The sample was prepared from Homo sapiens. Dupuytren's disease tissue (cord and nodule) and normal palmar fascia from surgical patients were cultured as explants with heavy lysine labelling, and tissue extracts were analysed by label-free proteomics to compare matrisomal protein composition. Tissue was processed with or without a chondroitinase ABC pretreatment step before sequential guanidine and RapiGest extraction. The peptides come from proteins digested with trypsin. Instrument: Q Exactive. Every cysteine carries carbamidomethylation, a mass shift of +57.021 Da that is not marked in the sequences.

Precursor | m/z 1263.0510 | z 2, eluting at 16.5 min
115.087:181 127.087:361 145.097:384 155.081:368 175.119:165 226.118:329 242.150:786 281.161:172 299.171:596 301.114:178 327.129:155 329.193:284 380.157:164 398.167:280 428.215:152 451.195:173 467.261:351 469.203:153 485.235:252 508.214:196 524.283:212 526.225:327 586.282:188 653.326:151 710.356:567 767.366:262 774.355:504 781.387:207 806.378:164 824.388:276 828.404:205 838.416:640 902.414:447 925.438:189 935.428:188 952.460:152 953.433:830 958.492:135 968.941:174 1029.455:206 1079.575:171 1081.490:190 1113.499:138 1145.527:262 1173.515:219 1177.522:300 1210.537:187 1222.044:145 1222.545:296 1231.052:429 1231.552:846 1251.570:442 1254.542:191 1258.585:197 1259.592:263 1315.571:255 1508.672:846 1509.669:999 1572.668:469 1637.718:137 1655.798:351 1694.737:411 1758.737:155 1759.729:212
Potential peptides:
1. GDAGPAGP[Oxidation]KGEP[Oxidation]GSP[Oxidation]GENGAP[Oxidation]GQM[Oxidation]GPR - 70%
Identified fragments: y(1) (175.12) | AGP internal (226.12) | GP[Oxidation]K internal (299.17) | b(4) (301.11) | y(3) (329.19) | b(5)-H2O (380.16) | b(5) (398.17) | P[Oxidation]KGE internal (428.22) | b(6)-H2O (451.20) | PAGP[Oxidation]K internal (467.26) | b(6) (469.20) | b(7)-H2O (508.21) | PAGP[Oxidation]KG internal (524.28) | b(7) (526.23) | y(7)-CH4SO (710.36) | b(9) (767.37) | y(7) (774.36) | b(10)-H2O (806.38) | b(10) (824.39) | y(9)-CH4SO (838.42) | y(9) (902.41) | a(11) (925.44) | b(11)-H2O (935.43) | y(10)-CH4SO (952.46) | b(11) (953.43) | b(14) (1210.54) | precursor-CH4SO²⁺ (1231.05) | precursor-CH4SO²⁺ isotope (1231.55) | y(13)-CH4SO (1251.57) | precursor-NH3²⁺ (1254.54) | y(13) (1315.57) | y(16)-CH4SO (1508.67) | y(16)-CH4SO isotope (1509.67) | y(16) (1572.67) | y(17)-CH4SO (1637.72) | y(18)-CH4SO (1694.74) | y(18) (1758.74) | y(18) isotope (1759.73)